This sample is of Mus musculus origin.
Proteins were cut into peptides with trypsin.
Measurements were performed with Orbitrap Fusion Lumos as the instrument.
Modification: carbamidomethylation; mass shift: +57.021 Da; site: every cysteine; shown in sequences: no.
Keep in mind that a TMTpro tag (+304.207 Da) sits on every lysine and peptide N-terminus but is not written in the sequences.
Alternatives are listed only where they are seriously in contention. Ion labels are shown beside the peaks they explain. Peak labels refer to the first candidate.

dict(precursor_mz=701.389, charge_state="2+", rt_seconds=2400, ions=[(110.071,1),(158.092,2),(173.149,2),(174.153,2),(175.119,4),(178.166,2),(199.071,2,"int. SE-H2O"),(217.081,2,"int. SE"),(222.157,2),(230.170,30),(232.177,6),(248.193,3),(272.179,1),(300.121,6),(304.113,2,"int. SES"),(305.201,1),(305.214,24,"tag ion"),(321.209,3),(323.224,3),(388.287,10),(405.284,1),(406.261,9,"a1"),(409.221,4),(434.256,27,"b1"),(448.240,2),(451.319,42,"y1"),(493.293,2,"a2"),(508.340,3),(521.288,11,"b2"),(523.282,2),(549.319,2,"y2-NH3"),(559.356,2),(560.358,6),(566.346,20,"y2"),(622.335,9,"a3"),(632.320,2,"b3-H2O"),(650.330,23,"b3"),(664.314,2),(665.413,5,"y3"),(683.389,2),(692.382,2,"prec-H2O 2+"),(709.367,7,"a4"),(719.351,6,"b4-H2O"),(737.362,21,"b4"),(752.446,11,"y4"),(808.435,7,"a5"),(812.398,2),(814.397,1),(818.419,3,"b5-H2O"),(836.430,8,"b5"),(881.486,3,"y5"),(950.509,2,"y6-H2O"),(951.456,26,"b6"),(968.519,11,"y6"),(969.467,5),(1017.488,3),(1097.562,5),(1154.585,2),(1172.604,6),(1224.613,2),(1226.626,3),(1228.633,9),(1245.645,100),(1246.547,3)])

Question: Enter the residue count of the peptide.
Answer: Residue count: 7.

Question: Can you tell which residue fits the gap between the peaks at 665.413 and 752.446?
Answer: Here the gap is 87.033, a match for serine (S) with its residue mass of 87.032.

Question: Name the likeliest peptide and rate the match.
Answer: ESESVDK 99%

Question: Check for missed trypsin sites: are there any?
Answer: Missed cleavages: none.

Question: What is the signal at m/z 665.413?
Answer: m/z 665.413: y3, the last 3 residues (VDK), charge 1+.

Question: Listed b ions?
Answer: b1, b2, b3, b4, b5 and b6.

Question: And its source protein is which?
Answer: Heterogeneous nuclear ribonucleoprotein D0 (Hnrnpd, Q60668), residues 147 to 153.